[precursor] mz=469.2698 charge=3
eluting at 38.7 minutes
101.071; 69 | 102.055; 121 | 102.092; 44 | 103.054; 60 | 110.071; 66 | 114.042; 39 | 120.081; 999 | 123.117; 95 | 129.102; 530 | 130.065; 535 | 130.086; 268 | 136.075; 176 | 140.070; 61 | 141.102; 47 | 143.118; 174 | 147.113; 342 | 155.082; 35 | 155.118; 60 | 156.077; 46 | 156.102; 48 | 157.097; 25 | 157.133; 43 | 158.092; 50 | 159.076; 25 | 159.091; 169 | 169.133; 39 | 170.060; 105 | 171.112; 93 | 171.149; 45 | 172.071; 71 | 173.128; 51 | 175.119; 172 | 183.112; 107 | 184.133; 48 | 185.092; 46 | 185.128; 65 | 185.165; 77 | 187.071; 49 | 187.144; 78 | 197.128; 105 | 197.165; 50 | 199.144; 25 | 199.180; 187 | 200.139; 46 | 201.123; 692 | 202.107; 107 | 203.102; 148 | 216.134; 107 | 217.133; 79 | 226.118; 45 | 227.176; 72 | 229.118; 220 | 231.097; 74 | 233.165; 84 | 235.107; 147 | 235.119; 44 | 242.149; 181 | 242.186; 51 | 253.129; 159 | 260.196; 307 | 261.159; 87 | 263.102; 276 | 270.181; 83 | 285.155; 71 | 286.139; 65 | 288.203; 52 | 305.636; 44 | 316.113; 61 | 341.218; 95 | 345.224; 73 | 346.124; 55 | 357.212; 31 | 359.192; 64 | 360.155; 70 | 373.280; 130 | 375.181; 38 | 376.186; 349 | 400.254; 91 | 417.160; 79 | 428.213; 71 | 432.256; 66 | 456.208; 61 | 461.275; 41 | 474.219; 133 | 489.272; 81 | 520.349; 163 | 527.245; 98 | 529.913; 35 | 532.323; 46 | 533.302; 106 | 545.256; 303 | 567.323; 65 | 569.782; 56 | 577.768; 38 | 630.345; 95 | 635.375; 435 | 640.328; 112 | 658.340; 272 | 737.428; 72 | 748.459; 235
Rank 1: KTEDALIDFLLK (prob. 0.99)
Mass error: +0.8 ppm
Share of listed intensity explained: 43%
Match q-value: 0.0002
Source protein: DUF1911 domain-containing protein (Cthe_2826, A3DJ96)
Precursor neutral mass: 1404.788 Da
Peak annotations:
y1+	147.113
y2+	260.196
y3+	373.280
y3++	187.144
y4+	520.349
y5+	635.375
y6+	748.459
b3+	359.192
b4+	474.219
b5+	545.256
b6+	658.340
b11++	630.345
y1-H2O+	129.102
y1-NH3+	130.086
y2-H2O+	242.186
b4-H2O+	456.208
b5-H2O+	527.245
b6-H2O+	640.328
internal-EDA	316.113
internal-TED	346.124
internal-IDF	376.186
internal-TEDA	417.160
internal-LIDF	489.272
imm(E)	102.055
imm(F)	120.081

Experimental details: The sample: organism: SEM1b microbial consortium (Ruminiclostridium thermocellum, Coprothermobacter proteolyticus, Methanothermobacter thermautotrophicus and others); material: cells from culture; medium: spruce cellulose medium; time: 18 h. Digest: trypsin. How were the spectra acquired? On Q Exactive, using HCD.